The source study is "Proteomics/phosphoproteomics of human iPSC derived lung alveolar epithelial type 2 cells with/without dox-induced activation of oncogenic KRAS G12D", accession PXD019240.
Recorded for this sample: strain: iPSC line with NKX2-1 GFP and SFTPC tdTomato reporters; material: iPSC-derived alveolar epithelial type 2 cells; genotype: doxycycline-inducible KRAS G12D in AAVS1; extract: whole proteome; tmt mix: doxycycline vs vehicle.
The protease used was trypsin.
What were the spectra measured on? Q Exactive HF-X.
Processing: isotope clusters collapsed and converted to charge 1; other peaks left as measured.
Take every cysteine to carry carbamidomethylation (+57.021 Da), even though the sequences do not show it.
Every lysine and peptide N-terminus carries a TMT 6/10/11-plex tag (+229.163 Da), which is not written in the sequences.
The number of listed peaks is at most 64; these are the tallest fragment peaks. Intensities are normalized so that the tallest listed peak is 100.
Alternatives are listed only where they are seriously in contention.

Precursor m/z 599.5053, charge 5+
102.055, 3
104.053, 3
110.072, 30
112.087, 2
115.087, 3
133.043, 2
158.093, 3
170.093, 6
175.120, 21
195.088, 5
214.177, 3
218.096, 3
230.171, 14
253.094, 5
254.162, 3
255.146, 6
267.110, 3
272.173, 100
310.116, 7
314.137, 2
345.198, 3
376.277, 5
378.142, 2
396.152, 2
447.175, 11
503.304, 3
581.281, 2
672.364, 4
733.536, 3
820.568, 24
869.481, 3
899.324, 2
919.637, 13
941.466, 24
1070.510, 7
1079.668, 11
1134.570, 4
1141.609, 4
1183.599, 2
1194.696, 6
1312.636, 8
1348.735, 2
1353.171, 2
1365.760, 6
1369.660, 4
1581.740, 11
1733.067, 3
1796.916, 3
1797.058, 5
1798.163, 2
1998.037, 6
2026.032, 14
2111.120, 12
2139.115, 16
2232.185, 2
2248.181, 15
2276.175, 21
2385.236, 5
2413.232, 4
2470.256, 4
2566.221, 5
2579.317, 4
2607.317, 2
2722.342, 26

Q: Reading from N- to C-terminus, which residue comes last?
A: Arginine, i.e. R.

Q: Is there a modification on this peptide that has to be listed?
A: No modifications to list.

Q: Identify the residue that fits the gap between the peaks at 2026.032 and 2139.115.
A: The spacing comes out at 113.083. That corresponds to leucine or isoleucine (L/I), residue mass 113.084.

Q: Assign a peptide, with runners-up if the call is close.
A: DGGGRGPDELEGPDSKLHHGHDPR - near certain, 99%

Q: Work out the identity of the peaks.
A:
imm E: 102.055
imm H: 110.072
imm R-NH3: 112.087
y1-NH3: 158.093
y1: 175.120
int HG: 195.088
tag ion: 230.171
int HD: 253.094
y2-H2O: 254.162
y2-NH3: 255.146
y2: 272.173
int GHD: 310.116
b1: 345.198
int HGHD: 447.175
y5: 581.281
b5: 672.364
b8: 941.466
b9: 1070.510
b10: 1183.599
b11: 1312.636
b22-NH3++: 1353.171
b12: 1369.660
b14: 1581.740
a16: 1998.037
b16: 2026.032
a17: 2111.120
b17: 2139.115
a18: 2248.181
b18: 2276.175
a19: 2385.236
b19: 2413.232
b20: 2470.256
a21: 2579.317
b21: 2607.317
b22: 2722.342

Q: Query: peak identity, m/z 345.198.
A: At m/z 345.198 the ion is b1, which denotes the first residue (D), charge 1+.

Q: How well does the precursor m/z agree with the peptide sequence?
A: Calculated m/z 599.5054 implies an error of -0.1 ppm.

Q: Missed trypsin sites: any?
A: missed=2; after R5 and K16.

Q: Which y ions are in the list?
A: y1, y2 and y5.